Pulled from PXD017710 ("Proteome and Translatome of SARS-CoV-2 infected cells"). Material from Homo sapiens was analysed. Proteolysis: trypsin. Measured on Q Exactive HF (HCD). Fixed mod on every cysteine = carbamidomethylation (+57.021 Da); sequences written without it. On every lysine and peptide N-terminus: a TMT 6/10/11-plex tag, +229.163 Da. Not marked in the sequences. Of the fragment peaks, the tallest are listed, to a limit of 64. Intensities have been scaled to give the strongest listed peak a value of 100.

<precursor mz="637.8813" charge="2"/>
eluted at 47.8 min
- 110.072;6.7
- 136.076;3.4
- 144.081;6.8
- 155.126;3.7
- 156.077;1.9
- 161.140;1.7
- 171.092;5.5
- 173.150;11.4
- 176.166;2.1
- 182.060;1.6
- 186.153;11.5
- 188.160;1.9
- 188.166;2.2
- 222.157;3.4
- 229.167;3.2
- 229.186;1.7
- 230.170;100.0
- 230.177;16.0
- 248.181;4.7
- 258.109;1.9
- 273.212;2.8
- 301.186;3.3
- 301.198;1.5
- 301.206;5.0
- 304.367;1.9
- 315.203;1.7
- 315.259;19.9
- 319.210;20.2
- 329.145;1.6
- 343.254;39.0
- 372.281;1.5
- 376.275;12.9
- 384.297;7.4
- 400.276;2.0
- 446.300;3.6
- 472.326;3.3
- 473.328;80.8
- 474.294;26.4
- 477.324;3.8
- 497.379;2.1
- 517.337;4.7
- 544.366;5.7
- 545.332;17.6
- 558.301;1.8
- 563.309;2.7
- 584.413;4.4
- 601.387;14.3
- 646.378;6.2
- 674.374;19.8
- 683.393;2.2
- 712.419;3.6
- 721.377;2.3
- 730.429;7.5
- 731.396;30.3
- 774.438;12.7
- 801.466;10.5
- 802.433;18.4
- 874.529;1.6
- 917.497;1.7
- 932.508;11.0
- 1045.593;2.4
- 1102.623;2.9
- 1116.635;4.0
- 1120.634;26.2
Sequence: LMAEGAPK (confident)
Formula: C51[13C]8H101N11[15N]2O15S
Precursor mass error: +0.8 ppm
Share of listed intensity explained: 70%
Bonds covered: 7 of 7
Taxon: Homo sapiens
Observed mass: 1273.748 Da
Peak assignments: 376.275 y1+, 473.328 y2+, 544.366 y3+, 601.387 y4+, 301.198 y4++, 730.429 y5+, 801.466 y6+, 932.508 y7+, 343.254 b1+, 474.294 b2+, 545.332 b3+, 674.374 b4+, 731.396 b5+, 802.433 b6+, 712.419 y5-H2O+, 315.259 a1+, 446.300 a2+, 517.337 a3+, 646.378 a4+, 774.438 a6+, 258.109 internal AEG, 329.145 internal AEGA, 230.170 tag ion